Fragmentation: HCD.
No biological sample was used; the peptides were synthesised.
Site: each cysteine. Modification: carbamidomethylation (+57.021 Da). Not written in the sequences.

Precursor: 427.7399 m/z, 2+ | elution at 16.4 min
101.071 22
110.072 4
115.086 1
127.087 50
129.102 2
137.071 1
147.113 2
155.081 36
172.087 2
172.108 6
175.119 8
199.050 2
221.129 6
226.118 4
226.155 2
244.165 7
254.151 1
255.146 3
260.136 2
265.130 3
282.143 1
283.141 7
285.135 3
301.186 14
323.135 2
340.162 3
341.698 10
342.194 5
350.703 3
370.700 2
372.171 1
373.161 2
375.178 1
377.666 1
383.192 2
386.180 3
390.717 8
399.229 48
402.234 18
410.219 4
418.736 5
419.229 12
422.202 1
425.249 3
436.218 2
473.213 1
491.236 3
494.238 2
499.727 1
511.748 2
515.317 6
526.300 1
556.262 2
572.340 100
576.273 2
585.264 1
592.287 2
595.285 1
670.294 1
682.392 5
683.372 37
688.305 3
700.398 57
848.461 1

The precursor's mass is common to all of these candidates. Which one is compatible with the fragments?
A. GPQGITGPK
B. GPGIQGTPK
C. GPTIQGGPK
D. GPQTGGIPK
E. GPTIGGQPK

The answer is A. In terms of matched b and y ions, the counts are 12 for A, 7 for B, 7 for C, 8 for D and 6 for E.

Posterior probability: 99%
Peak identities:
| m/z | ion |
|---|---|
| 147.113 | y1 |
| 244.165 | y2 |
| 301.186 | y3 |
| 402.234 | y4 |
| 515.317 | y5 |
| 572.340 | y6 |
| 700.398 | y7 |
| 350.703 | y7^2+ |
| 399.229 | y8^2+ |
| 155.081 | b2 |
| 283.141 | b3 |
| 340.162 | b4 |
| 129.102 | y1-H2O |
| 226.155 | y2-H2O |
| 682.392 | y7-H2O |
| 683.372 | y7-NH3 |
| 341.698 | y7-H2O^2+ |
| 390.717 | y8-NH3^2+ |
| 137.071 | b2-H2O |
| 265.130 | b3-H2O |
| 323.135 | b4-NH3 |
| 436.218 | b5-NH3 |
| 127.087 | a2 |
| 255.146 | a3 |
| 418.736 | p-H2O^2+ |
| 419.229 | p-NH3^2+ |
| 226.118 | int. PQ |
| 101.071 | imm Q |